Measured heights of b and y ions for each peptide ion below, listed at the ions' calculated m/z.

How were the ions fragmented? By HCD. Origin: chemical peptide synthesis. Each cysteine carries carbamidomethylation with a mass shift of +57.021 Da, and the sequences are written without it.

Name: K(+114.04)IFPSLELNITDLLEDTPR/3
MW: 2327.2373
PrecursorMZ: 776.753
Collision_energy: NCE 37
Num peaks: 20
175.1190 19 y1
272.1717 28 y2
356.2292 15 b2
373.2194 71 y3
465.2582 8 b7++
488.2463 27 y4
503.2976 38 b3
521.8002 3 b8++
617.2889 55 y5
687.3824 15 b5
730.3730 61 y6
800.4665 21 b6
843.4570 46 y7
929.5091 57 b7
958.4840 58 y8
1042.5931 17 b8
1059.5317 100 y9
1156.6361 20 b9
1172.6157 16 y10
1286.6587 14 y11

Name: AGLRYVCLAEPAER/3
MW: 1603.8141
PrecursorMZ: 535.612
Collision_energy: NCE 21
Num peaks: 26
175.1190 3 y1
236.6293 26 y4++
301.1506 2 y5++
304.1616 1 y2
330.6950 3 b6++
336.6692 3 y6++
375.1987 4 y3
393.2112 3 y7++
410.7104 31 b7++
467.2524 40 b8++
472.2514 100 y4
502.7709 36 b9++
561.3143 1 b5
567.2922 17 b10++
601.2940 50 y5
660.3828 13 b6
672.3311 46 y6
682.3430 2 y11++
738.8850 2 y12++
767.3958 3 y13++
785.4152 13 y7
820.4134 25 b7
933.4975 16 b8
945.4459 4 y8
1004.5346 10 b9
1133.5771 9 b10

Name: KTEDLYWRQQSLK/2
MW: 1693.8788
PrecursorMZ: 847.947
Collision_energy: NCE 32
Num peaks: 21
147.1128 53 y1
230.1499 28 b2
260.1969 28 y2
347.2289 51 y3
474.2195 62 b4
587.3035 26 b5
611.3406 34 y9++
718.3519 38 b11++
733.3754 45 y11++
750.3668 19 b6
759.4471 53 y6
774.8939 74 b12++
783.8992 94 y12++
945.5265 72 y7
1092.5472 32 b8
1108.5898 100 y8
1221.6738 94 y9
1336.7008 36 y10
1348.6644 19 b10
1465.7434 55 y11
1566.7911 62 y12

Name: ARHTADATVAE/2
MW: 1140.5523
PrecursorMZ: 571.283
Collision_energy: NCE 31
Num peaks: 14
148.0604 48 y1
219.0975 89 y2
318.1660 9 y3
326.6617 13 b6++
362.1803 46 b7++
412.7041 100 b8++
462.2383 41 b9++
497.7569 24 b10++
535.7649 9 y10++
652.3162 24 b6
723.3533 20 b7
824.4009 78 b8
923.4694 70 b9
994.5065 22 b10

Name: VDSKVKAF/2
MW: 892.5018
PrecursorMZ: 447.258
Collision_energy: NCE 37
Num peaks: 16
166.0863 100 y1
215.1026 50 b2
237.1234 24 y2
296.6945 11 y5++
302.1347 4 b3
340.2105 51 y6++
364.7187 2 b7++
365.2183 79 y3
397.7240 28 y7++
430.2296 58 b4
464.2867 44 y4
529.2980 13 b5
592.3817 12 y5
679.4138 15 y6
728.4301 2 b7
794.4407 15 y7

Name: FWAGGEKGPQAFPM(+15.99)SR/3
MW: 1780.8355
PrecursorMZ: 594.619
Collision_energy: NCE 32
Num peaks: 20
175.1190 2 y1
205.0968 2 y3++
253.6232 2 y4++
262.1510 2 y2
334.1550 33 b2
405.1921 3 b3
475.2317 2 y8++
506.2391 23 y4
567.7899 13 y10++
632.3112 2 y11++
653.3076 9 y5
660.8219 7 y12++
689.3326 33 y13++
724.3447 8 y6
724.8512 100 y14++
817.8908 7 y15++
852.4033 2 y7
949.4560 13 y8
1006.4775 24 y9
1134.5724 1 y10

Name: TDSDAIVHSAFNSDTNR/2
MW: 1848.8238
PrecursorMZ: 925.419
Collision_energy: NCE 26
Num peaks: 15
390.2096 29 y3
490.1780 29 b5
574.7576 14 y10++
603.2620 43 b6
624.2918 29 y11++
702.3304 29 b7
716.3524 29 y13++
817.3819 57 y15++
839.3893 29 b8
853.3799 14 y7
924.4170 29 y8
926.4214 29 b9
1011.4490 71 y9
1148.5079 100 y10
1247.5763 57 y11

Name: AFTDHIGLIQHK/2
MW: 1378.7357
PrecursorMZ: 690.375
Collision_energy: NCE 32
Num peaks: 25
147.1128 29 y1
219.1128 40 b2
284.1717 64 y2
320.1605 3 b3
412.2303 14 y3
435.1874 2 b4
473.2851 36 y8++
525.3143 17 y4
530.7985 15 y9++
572.2463 65 b5
581.3224 25 y10++
617.3224 10 b11++
638.3984 4 y5
654.8566 14 y11++
685.3304 44 b6
695.4199 100 y6
742.3519 24 b7
808.5040 47 y7
855.4359 51 b8
945.5629 27 y8
968.5200 31 b9
1060.5898 17 y9
1096.5786 46 b10
1161.6375 23 y10
1233.6375 4 b11

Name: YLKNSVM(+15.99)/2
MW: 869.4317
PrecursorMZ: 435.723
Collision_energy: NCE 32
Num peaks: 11
166.0532 100 y1
265.1216 8 y2
277.1547 6 b2
352.1537 3 y3
405.2496 1 b3
466.1966 5 y4
519.2925 6 b4
594.2916 43 y5
606.3246 10 b5
705.3930 5 b6
707.3756 19 y6

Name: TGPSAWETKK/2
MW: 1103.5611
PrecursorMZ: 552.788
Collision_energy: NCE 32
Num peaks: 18
147.1128 9 y1
159.0764 9 b2
256.1292 4 b3
275.2078 4 y2
343.1612 1 b4
376.2554 8 y3
414.1983 3 b5
425.2269 2 y7++
473.7533 100 y8++
502.2640 37 y9++
505.2980 6 y4
600.2776 1 b6
691.3774 21 y5
729.3203 1 b7
762.4145 20 y6
849.4465 28 y7
946.4993 16 y8
1003.5208 4 y9

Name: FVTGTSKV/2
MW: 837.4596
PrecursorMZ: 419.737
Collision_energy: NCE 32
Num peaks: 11
118.0863 5 y1
246.1812 31 y2
247.1441 27 b2
296.6687 2 y6++
333.2133 21 y3
348.1918 2 b3
434.2609 10 y4
491.2824 24 y5
592.3301 100 y6
691.3985 14 y7
721.3879 1 b7